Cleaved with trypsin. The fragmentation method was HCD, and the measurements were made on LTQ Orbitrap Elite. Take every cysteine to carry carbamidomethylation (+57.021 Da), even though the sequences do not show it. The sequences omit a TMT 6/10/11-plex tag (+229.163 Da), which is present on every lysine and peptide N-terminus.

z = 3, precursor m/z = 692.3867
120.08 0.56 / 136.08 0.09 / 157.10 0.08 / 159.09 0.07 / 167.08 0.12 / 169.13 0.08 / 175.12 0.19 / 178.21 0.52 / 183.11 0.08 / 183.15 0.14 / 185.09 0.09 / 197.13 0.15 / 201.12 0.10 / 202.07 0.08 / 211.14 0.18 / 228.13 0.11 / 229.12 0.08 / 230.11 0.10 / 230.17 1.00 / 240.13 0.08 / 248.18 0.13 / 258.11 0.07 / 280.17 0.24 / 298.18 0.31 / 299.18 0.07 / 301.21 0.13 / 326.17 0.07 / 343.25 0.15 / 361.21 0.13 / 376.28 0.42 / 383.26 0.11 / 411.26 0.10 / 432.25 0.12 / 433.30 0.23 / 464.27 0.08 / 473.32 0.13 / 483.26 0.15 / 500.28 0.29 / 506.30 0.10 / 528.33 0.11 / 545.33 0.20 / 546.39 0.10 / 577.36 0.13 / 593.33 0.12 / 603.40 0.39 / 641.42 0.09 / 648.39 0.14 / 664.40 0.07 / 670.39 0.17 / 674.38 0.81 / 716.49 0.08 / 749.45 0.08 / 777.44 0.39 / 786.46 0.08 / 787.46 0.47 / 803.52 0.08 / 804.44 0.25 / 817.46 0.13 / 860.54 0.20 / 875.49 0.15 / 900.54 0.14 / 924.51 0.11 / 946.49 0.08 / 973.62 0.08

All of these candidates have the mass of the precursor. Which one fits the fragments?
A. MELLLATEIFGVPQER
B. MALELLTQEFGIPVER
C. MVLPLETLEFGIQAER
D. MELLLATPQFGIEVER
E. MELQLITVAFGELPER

B
How many b and y ions does each candidate match? 3 for A, 11 for B, 2 for C, 3 for D and 2 for E.

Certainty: 0.99
Annotated peaks:
120.08: immonium F
175.12: y1
230.17: tag ion
298.18: y5-H2O^2+
326.17: PVE internal
361.21: b1
432.25: b2
483.26: y4-NH3
500.28: y4
545.33: b3
670.39: y6
674.38: b4
787.46: b5
817.46: y7
900.54: b6
946.49: y8